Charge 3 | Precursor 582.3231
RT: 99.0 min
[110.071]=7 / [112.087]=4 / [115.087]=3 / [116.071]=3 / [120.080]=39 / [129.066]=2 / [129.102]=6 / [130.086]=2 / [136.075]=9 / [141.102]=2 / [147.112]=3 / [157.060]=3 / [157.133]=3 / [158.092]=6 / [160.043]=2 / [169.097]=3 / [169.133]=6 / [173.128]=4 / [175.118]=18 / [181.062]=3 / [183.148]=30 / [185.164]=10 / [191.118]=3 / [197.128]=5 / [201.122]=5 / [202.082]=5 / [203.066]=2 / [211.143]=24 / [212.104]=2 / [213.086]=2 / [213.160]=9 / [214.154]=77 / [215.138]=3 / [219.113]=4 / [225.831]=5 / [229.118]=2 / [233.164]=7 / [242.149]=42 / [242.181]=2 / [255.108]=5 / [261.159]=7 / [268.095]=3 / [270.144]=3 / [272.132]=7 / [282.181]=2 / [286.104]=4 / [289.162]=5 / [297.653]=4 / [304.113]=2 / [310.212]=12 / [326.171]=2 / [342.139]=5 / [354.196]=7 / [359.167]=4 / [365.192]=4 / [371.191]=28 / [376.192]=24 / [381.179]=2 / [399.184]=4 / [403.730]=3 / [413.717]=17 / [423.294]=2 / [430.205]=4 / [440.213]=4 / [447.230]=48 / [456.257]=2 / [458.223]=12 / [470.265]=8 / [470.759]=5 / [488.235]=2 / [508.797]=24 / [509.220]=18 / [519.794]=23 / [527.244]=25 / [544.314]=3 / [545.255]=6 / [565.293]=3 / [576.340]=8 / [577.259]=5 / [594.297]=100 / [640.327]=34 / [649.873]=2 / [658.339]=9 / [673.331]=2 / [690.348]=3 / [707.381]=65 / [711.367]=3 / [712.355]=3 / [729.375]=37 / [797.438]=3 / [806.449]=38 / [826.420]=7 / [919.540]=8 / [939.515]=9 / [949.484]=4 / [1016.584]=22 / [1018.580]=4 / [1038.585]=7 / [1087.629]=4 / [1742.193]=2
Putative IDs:
1) [Carbamidomethyl]-ALESSIAPIVIFASNR 70%
Measured neutral mass: 1743.947 Da
Fragment ions:
- 594.297: y5
- 214.154: a2
- 707.381: y6
- 447.230: y4
- 242.149: b2
- 120.080: imm. F
- 806.449: y7
- 729.375: b7
- 640.327: b6-H2O
- 183.148: PI-CO internal
- 371.191: b3
- 527.244: b5-H2O
- 508.797: y9²⁺
- 211.143: PI internal
- 376.192: y3
- 1016.584: y9
- 175.118: y1
- 310.212: PIV internal
- 458.223: b4
- 185.164: IV-CO internal
- 213.160: IV internal
- 658.339: b6
- 939.515: b9
- 919.540: y8
- 1038.585: b10
- 261.159: IF internal
- 272.132: y2-NH3
- 354.196: y6²⁺
- 233.164: IF-CO internal
- 545.255: b5
- 158.092: y1-NH3
- 289.162: y2
- 201.122: SI internal
- 202.082: SN internal
- 219.113: FA internal
- 1087.629: y10
- 359.167: y3-NH3
- 173.128: SI-CO internal
- 286.104: ESS-H2O internal
- 440.213: b4-H2O
- 112.087: imm. R-NH3
- 430.205: y4-NH3
- 297.653: y5²⁺
- 191.118: FA-CO internal
- 711.367: b7-H2O
- 403.730: y7²⁺
- 169.097: AP internal
- 690.348: y6-NH3
- 544.314: y10²⁺
- 129.066: b1
- 282.181: IAP internal
- 141.102: AP-CO internal
- 304.113: ESS internal
- 423.294: PIVI internal

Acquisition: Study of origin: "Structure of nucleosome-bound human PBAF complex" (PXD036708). The sample was prepared from Homo sapiens. Experimental condition: strain: Expi293F; material: purified recombinant PBAF complex bound to acetylated nucleosome; treatment: DSS cross-linking with ADP-BeF3. Proteins were digested with trypsin. Which instrument and fragmentation? Q Exactive and HCD.